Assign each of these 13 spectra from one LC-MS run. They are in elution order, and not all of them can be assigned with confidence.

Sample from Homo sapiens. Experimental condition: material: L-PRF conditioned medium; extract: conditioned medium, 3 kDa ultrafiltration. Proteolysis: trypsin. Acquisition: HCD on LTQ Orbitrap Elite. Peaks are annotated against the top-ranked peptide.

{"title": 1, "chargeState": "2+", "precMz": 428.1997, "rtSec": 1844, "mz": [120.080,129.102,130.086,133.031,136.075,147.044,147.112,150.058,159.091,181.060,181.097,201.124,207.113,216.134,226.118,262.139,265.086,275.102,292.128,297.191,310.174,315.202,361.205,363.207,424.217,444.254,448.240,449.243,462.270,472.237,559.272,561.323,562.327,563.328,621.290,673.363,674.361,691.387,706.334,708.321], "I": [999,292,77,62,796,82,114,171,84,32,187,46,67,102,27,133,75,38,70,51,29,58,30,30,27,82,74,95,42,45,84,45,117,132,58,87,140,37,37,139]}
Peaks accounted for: 150.058 [y1] | 265.086 [y2] | 621.290 [y5] | 708.321 [y6] | 462.270 [b4] | 706.334 [b6] | 207.113 [a2] | 297.191 [SKV-H2O internal] | 315.202 [SKV internal] | 472.237 [KVED internal] | 120.080 [imm. F]
Likeliest peptide: FSKVEDM [0.90]
Share of listed intensity explained: 36%
Observed mass: 854.385 Da

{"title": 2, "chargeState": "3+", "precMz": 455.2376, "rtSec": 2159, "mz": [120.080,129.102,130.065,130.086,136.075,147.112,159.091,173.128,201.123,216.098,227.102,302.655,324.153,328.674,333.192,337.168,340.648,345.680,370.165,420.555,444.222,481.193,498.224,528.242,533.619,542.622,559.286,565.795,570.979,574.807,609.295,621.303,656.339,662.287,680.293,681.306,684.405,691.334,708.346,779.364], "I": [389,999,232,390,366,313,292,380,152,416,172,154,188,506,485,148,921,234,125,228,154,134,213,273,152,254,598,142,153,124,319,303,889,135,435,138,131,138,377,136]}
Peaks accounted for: 147.112 [y1] | 333.192 [y2] | 680.293 [y5] | 340.648 [y5++] | 779.364 [y6] | 574.807 [y9++] | 216.098 [b2] | 684.405 [b6] | 609.295 [b10++] | 129.102 [y1-H2O] | 130.086 [y1-NH3] | 662.287 [y5-H2O] | 565.795 [y9-H2O++] | 159.091 [imm. W]
Likeliest peptide: SQLQKVPPEWK + an aluminium ion in place of three protons (+23.958 Da) (site open) [0.90]
Taxon: Homo sapiens
Observed mass: 1362.691 Da

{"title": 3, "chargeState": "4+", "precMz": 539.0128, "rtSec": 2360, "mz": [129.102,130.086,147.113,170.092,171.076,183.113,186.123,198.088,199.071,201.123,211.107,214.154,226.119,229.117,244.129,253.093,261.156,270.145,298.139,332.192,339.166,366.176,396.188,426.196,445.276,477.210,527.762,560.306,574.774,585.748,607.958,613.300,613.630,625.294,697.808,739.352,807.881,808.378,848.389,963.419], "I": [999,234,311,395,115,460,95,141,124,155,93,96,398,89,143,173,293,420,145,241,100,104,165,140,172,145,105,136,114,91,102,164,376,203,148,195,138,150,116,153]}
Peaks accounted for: 147.113 [y1] | 261.156 [y2] | 332.192 [y3] | 445.276 [y4] | 560.306 [y5] | 848.389 [y7] | 963.419 [y8] | 574.774 [y10++] | 625.294 [y11++] | 739.352 [y13++] | 807.881 [y14++] | 199.071 [b2] | 298.139 [b3] | 426.196 [b4] | 396.188 [b7++] | 607.958 [b16+++] | 129.102 [y1-H2O] | 130.086 [y1-NH3] | 244.129 [y2-NH3] | 171.076 [a2] | 270.145 [a3] | 183.113 [T[Dehydrated]V internal] | 186.123 [GK internal] | 201.123 [DI-CO internal] | 229.117 [DI internal] | 253.093 [HD internal] | 366.176 [IHD internal] | 808.378 [y14++ M+1]
Likeliest peptide: DT[Dehydrated]VQIHDITGKDC[Carbamidomethyl]QDIANK [0.50]; alternatively D[Dehydrated]TVQIHDITGKDC[Carbamidomethyl]QDIANK [0.35]
Too few site-determining ions to place the modification firmly.
Taxon: Homo sapiens
Observed mass: 2152.022 Da

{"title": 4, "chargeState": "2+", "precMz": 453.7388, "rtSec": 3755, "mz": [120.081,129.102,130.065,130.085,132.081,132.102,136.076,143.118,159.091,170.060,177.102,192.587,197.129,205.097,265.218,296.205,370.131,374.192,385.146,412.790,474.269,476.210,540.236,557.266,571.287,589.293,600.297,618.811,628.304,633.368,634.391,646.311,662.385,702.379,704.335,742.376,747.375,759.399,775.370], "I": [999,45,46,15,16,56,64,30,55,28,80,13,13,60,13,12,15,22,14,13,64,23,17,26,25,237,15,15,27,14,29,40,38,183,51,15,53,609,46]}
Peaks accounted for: 476.210 [y4] | 589.293 [y5] | 702.379 [y6] | 759.399 [y7] | 205.097 [b2] | 129.102 [y1-H2O] | 130.085 [y1-NH3] | 571.287 [y5-H2O] | 742.376 [y7-NH3] | 177.102 [a2] | 120.081 [imm. F]
Likeliest peptide: FGLIQ[Ammonia-loss]SMK [0.35]
Observed mass: 905.463 Da

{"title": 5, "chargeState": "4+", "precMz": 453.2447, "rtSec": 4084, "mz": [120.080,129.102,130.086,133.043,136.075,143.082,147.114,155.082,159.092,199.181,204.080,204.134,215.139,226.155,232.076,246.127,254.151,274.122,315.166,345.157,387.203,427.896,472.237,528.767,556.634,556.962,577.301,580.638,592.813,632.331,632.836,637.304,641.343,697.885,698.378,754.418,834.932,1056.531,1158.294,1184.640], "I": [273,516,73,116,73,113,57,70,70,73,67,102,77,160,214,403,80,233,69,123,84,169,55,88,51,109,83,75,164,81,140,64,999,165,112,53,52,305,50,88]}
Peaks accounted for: 147.114 [y1] | 204.134 [y2] | 315.166 [y3] | 472.237 [y8++] | 1056.531 [y9] | 528.767 [y9++] | 1184.640 [y10] | 592.813 [y10++] | 641.343 [y11++] | 427.896 [y11+++] | 697.885 [y12++] | 556.634 [y14+++] | 143.082 [b2] | 754.418 [b7] | 129.102 [y1-H2O] | 130.086 [y1-NH3] | 632.331 [y11-H2O++] | 632.836 [y11-NH3++] | 204.080 [AC[Carbamidomethyl]-CO internal] | 226.155 [PK internal] | 232.076 [AC[Carbamidomethyl] internal] | 246.127 [C[Carbamidomethyl]L-CO internal] | 274.122 [C[Carbamidomethyl]L internal] | 345.157 [AC[Carbamidomethyl]L internal] | 387.203 [C[Carbamidomethyl]LL internal] | 133.043 [imm. C(cam)]
Likeliest peptide: AAC[Carbamidomethyl]LLPKLDELRDE[Dehydrated]GK [0.25]; alternatively AAC[Carbamidomethyl]LLPKLD[Dehydrated]ELRDEGK [0.25]; alternatively AAC[Carbamidomethyl]LLPKLDELRD[Dehydrated]EGK [0.25]; alternatively AAC[Carbamidomethyl]LLPKLDE[Dehydrated]LRDEGK [0.15]
Too few site-determining ions to place the modification firmly.
Taxon: Homo sapiens
Observed mass: 1808.950 Da

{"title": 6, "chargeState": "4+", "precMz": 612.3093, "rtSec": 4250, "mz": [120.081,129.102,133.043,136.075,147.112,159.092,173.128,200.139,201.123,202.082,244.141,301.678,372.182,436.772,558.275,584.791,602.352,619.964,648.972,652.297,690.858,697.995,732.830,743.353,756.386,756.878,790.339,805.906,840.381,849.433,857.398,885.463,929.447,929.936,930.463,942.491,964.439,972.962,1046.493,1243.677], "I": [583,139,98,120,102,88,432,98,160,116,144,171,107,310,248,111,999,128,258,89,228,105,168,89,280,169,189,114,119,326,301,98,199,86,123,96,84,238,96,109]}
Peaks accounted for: 147.112 [y1] | 602.352 [y6] | 301.678 [y6++] | 201.123 [b2] | 885.463 [b8] | 652.297 [b11++] | 129.102 [y1-H2O] | 857.398 [b15-H2O++] | 173.128 [a2] | 133.043 [imm. C(cam)]
Likeliest peptide: SLQEAKDIC[Carbamidomethyl]EEQVNSLPGSITK [0.60]
Observed mass: 2445.208 Da

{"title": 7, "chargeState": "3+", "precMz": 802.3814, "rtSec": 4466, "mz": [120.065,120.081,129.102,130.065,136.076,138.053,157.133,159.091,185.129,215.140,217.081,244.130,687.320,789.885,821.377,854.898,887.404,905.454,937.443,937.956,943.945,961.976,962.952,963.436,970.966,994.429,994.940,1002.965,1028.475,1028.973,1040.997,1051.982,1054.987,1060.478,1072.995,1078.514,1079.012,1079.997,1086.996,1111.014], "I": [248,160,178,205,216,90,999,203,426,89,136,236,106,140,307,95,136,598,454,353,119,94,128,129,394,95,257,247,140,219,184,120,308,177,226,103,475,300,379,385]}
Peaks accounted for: 120.065 [y1] | 687.320 [y7] | 937.443 [y16++] | 1002.965 [y17++] | 1060.478 [y18++] | 1111.014 [y19++] | 185.129 [b2] | 1086.996 [b19++] | 215.140 [y2-H2O] | 970.966 [y17-CH4SO++] | 1028.475 [y18-CH4SO++] | 1051.982 [y18-NH3++] | 157.133 [a2] | 1028.973 [y18-CH4SO++ M+1]
Likeliest peptide: ALTDMPQMRM[Oxidation]ELERPGGNEIT [0.65]; alternatively ALTDMPQMRMELERP[Oxidation]GGNEIT [0.20]
Too few site-determining ions to place the modification firmly.
Taxon: Homo sapiens
Observed mass: 2404.122 Da

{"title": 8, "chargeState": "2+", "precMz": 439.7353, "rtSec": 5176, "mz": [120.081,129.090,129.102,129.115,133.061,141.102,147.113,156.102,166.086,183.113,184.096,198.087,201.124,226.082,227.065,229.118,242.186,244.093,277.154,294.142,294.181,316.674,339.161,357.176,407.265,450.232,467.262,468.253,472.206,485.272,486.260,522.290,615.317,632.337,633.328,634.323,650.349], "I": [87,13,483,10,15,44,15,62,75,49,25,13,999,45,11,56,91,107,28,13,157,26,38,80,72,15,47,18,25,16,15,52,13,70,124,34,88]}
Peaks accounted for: 166.086 [y1] | 294.181 [y2] | 407.265 [y3] | 522.290 [y4] | 650.349 [y5] | 229.118 [b2] | 357.176 [b3] | 472.206 [b4] | 277.154 [y2-NH3] | 632.337 [y5-H2O] | 633.328 [y5-NH3] | 316.674 [y5-H2O++] | 201.124 [a2] | 242.186 [LK internal] | 244.093 [QD internal] | 485.272 [QDLK internal] | 120.081 [imm. F]
Likeliest peptide: DIQDLKF [0.98]
Share of listed intensity explained: 69%
Taxon: Homo sapiens
Observed mass: 877.456 Da

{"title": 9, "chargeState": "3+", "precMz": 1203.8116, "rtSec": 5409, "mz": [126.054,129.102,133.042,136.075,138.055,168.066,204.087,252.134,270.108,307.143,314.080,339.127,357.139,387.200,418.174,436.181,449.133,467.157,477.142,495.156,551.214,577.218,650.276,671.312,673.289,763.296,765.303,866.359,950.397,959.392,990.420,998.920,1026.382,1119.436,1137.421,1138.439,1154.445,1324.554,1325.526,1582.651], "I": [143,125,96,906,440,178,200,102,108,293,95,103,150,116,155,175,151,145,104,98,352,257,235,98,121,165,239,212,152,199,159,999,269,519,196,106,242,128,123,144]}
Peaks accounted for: 307.143 [y2] | 436.181 [y3] | 551.214 [y4] | 650.276 [y5] | 765.303 [y6] | 866.359 [y7] | 1026.382 [y8] | 1154.445 [y9] | 1324.554 [y11] | 1582.651 [y14] | 950.397 [y17++] | 998.920 [y18++] | 495.156 [b4] | 129.102 [y1-H2O] | 418.174 [y3-H2O] | 1137.421 [y9-NH3] | 990.420 [y18-NH3++] | 314.080 [b3-H2O] | 477.142 [b4-H2O] | 467.157 [a4] | 252.134 [PPG internal] | 270.108 [PDG internal] | 357.139 [PDGS internal] | 671.312 [PDGSWK internal] | 133.042 [imm. C(cam)] | 136.075 [imm. Y]
Likeliest peptide: C[Pyro-carbamidomethyl]TSYPDGSWKC[Carbamidomethyl]GAC[Carbamidomethyl]PPGYSGNGIQC[Carbamidomethyl]TDVDEC[Carbamidomethyl]K [0.40]
Observed mass: 3608.413 Da

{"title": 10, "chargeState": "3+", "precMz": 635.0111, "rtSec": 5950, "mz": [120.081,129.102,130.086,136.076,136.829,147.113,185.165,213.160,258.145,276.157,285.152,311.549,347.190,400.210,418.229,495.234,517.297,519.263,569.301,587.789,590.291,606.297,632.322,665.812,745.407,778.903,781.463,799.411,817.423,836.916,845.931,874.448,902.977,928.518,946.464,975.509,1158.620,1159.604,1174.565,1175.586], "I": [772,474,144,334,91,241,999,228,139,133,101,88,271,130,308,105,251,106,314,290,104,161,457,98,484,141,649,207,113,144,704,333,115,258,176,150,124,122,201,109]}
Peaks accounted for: 147.113 [y1] | 276.157 [y2] | 347.190 [y3] | 418.229 [y4] | 517.297 [y5] | 632.322 [y6] | 745.407 [y7] | 874.448 [y8] | 975.509 [y9] | 845.931 [y15++] | 213.160 [b2] | 781.463 [b7] | 928.518 [b8] | 1158.620 [b10] | 129.102 [y1-H2O] | 130.086 [y1-NH3] | 258.145 [y2-H2O] | 836.916 [y15-H2O++] | 185.165 [a2] | 569.301 [PRSLD internal] | 120.081 [imm. F]
Likeliest peptide: VLPRSLDFTELDVAAEK [0.99]
Share of listed intensity explained: 73%
Taxon: Homo sapiens
Observed mass: 1902.011 Da

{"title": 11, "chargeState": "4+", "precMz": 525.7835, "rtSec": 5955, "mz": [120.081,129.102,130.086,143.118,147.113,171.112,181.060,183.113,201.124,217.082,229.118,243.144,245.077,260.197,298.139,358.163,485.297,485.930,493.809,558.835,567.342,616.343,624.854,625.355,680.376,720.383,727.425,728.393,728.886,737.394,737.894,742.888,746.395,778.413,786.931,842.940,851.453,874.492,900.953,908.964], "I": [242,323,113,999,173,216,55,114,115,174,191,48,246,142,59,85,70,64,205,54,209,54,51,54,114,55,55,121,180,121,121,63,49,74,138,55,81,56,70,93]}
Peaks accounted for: 147.113 [y1] | 260.197 [y2] | 493.809 [y8++] | 567.342 [y9++] | 624.854 [y10++] | 680.376 [y11++] | 737.394 [y12++] | 786.931 [y13++] | 851.453 [y14++] | 908.964 [y15++] | 171.112 [b2] | 129.102 [y1-H2O] | 130.086 [y1-NH3] | 485.297 [y8-NH3++] | 558.835 [y9-NH3++] | 616.343 [y10-NH3++] | 728.393 [y12-H2O++] | 728.886 [y12-NH3++] | 778.413 [y13-NH3++] | 842.940 [y14-NH3++] | 143.118 [a2] | 201.124 [ID-CO internal] | 217.082 [DE-CO internal] | 229.118 [ID internal] | 243.144 [NK internal] | 245.077 [DE internal] | 358.163 [IDE internal] | 120.081 [imm. F] | 625.355 [y10++ M+1] | 737.894 [y12++ M+1]
Likeliest peptide: GLIDEVNQ[Ammonia-loss]DFTNRINKLK [0.30]; alternatively GLIDEVNQDFTN[Ammonia-loss]RINKLK [0.20]; alternatively GLIDEVNQDFTNRIN[Ammonia-loss]KLK [0.20]; alternatively GLIDEVN[Ammonia-loss]QDFTNRINKLK [0.05]
Too few site-determining ions to place the modification firmly.
Observed mass: 2099.105 Da

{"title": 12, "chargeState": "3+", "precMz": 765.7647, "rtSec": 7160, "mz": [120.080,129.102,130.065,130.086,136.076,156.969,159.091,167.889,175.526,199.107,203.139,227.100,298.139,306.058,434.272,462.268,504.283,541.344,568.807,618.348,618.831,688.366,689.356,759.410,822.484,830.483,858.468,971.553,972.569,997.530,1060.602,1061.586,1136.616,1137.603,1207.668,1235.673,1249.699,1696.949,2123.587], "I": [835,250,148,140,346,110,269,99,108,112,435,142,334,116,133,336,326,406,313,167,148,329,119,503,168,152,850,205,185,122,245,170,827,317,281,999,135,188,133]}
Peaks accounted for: 203.139 [y2] | 1060.602 [y11] | 541.344 [b5] | 822.484 [b8] | 504.283 [b10++] | 1136.616 [b11] | 568.807 [b11++] | 1235.673 [b12] | 618.348 [b12++] | 1696.949 [b17] | 997.530 [b20++] | 298.139 [PEA internal]
Likeliest peptide: LRLASPPSQGEVPPGPLPEAVLA [0.90]
Share of listed intensity explained: 40%
Taxon: Homo sapiens
Observed mass: 2294.272 Da

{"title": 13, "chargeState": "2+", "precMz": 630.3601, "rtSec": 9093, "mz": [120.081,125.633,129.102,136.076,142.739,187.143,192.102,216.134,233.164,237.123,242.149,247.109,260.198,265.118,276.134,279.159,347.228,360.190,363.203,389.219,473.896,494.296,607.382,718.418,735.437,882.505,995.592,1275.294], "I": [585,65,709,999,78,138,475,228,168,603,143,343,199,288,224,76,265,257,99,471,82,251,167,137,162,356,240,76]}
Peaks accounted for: 260.198 [y2] | 347.228 [y3] | 494.296 [y4] | 607.382 [y5] | 735.437 [y6] | 882.505 [y7] | 995.592 [y8] | 265.118 [b2] | 718.418 [y6-NH3] | 247.109 [b2-H2O] | 360.190 [b3-H2O] | 237.123 [a2] | 216.134 [SK internal] | 242.149 [QI internal] | 276.134 [FQ internal] | 363.203 [FSK internal] | 389.219 [LFQ internal] | 120.081 [imm. F] | 136.076 [imm. Y]
Likeliest peptide: YTLFQIFSKI [0.90]
Share of listed intensity explained: 76%
Taxon: Homo sapiens
Observed mass: 1258.706 Da